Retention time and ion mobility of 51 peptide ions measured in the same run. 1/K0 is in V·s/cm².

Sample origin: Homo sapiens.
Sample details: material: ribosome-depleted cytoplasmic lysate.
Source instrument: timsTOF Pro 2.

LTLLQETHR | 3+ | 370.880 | 38.1 min | 0.704
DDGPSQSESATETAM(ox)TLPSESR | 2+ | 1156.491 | 43.0 min | 1.188
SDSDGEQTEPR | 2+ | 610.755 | 9.3 min | 0.883
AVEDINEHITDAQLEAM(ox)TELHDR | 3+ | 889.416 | 65.1 min | 1.083
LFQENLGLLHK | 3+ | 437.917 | 64.4 min | 0.734
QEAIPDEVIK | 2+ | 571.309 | 51.4 min | 0.923
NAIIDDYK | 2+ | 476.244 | 36.6 min | 0.810
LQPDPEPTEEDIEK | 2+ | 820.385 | 43.9 min | 1.026
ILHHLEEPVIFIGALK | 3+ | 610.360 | 81.7 min | 0.889
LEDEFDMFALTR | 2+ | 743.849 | 95.3 min | 1.001
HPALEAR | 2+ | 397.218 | 10.5 min | 0.753
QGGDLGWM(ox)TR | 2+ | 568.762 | 37.3 min | 0.848
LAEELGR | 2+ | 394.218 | 24.6 min | 0.736
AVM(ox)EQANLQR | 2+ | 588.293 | 18.7 min | 0.860
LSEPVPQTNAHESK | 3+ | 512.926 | 21.8 min | 0.760
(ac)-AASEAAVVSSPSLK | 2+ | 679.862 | 64.1 min | 1.019
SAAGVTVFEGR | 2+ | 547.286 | 45.7 min | 0.855
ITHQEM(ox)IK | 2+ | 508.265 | 9.5 min | 0.861
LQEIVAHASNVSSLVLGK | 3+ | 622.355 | 73.4 min | 0.926
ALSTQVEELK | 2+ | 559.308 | 43.5 min | 0.887
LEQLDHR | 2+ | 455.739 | 13.3 min | 0.789
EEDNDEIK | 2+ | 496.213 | 10.9 min | 0.827
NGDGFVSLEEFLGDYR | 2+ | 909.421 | 104.5 min | 1.105
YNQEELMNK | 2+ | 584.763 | 27.9 min | 0.879
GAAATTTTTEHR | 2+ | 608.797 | 8.8 min | 0.920
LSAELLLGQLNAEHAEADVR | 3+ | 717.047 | 85.3 min | 0.969
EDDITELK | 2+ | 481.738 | 34.7 min | 0.829
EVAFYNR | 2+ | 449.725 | 33.7 min | 0.789
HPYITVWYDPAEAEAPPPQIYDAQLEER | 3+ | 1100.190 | 93.8 min | 1.083
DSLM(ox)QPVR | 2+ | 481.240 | 23.5 min | 0.793
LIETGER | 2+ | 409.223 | 16.5 min | 0.733
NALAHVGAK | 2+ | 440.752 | 13.4 min | 0.790
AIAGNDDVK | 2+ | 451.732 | 13.8 min | 0.780
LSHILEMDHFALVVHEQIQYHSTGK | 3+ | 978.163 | 77.2 min | 1.161
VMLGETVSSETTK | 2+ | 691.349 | 42.3 min | 0.940
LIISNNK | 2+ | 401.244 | 23.7 min | 0.745
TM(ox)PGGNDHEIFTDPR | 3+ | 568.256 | 36.6 min | 0.808
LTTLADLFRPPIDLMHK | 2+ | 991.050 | 103.8 min | 1.227
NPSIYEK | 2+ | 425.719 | 18.8 min | 0.773
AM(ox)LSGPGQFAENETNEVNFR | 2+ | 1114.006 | 68.6 min | 1.199
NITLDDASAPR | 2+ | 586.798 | 41.6 min | 0.880
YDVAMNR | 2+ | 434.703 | 25.2 min | 0.766
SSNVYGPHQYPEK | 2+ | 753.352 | 20.5 min | 0.989
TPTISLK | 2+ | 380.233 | 39.1 min | 0.741
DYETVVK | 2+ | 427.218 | 28.8 min | 0.765
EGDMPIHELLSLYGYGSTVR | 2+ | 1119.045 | 103.1 min | 1.242
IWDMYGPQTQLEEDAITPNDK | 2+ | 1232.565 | 85.8 min | 1.252
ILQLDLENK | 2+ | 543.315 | 63.4 min | 0.896
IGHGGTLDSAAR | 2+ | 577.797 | 14.5 min | 0.892
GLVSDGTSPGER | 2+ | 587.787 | 24.8 min | 0.862
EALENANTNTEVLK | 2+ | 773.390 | 42.3 min | 0.991